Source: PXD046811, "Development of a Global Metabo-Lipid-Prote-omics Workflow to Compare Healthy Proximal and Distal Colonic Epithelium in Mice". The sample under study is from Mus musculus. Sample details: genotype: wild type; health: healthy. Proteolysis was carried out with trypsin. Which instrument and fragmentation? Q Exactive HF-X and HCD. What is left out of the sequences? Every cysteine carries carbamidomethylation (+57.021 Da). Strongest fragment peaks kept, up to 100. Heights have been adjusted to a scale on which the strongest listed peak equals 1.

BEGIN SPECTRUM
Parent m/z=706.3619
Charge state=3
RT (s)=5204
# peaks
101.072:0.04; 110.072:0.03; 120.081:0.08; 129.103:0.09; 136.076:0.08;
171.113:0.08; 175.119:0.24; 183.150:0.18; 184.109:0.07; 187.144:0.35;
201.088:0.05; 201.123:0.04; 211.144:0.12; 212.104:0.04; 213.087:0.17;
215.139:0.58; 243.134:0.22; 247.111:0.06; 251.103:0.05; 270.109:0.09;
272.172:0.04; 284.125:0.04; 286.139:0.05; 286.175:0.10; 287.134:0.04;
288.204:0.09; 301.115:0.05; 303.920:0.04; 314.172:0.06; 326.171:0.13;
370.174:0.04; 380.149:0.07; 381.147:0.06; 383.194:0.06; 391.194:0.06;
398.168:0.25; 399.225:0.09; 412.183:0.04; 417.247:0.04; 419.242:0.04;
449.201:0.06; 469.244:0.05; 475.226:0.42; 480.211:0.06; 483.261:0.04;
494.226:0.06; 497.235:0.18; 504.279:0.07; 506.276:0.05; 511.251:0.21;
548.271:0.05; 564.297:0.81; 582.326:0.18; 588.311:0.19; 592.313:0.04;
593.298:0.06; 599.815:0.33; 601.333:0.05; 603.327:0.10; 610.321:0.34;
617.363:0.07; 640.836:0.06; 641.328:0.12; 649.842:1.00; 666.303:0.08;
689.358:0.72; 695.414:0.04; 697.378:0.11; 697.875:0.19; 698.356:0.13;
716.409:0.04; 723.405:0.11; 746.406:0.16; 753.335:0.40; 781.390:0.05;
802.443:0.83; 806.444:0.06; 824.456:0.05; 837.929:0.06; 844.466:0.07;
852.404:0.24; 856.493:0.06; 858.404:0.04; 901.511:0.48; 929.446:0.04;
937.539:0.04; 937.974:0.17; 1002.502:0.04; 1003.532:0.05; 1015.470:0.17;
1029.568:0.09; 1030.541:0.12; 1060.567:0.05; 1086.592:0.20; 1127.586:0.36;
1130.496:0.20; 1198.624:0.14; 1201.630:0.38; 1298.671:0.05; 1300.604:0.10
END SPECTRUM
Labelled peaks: 175.12 = y1 +R; 391.19 = y3 +TD; 504.28 = y4 +L; 617.36 = y5 +L; 746.41 = y6 +E; 1060.57 = y9 +NTV; 781.39 = y13^2; 837.93 = y14^2 +L; 937.97 = y16^2 +AE; 1002.50 = y17^2 +E; 243.13 = b2 +LE; 314.17 = b3 +A; 215.14 = a2; 286.18 = a3
Sequences that fit: {"LEAELDEEKNTVELLTDR": 0.90}
Modified residues: none; Precursor mass error: +4.9 ppm; Matched intensity: 13%; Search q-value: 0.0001; Source protein: Cingulin (Cgn, P59242); Protein positions: 962-979; Protein's organism: Mus musculus; Order not fixed by the main ion series: D6-K9, N10-V12, T16-D17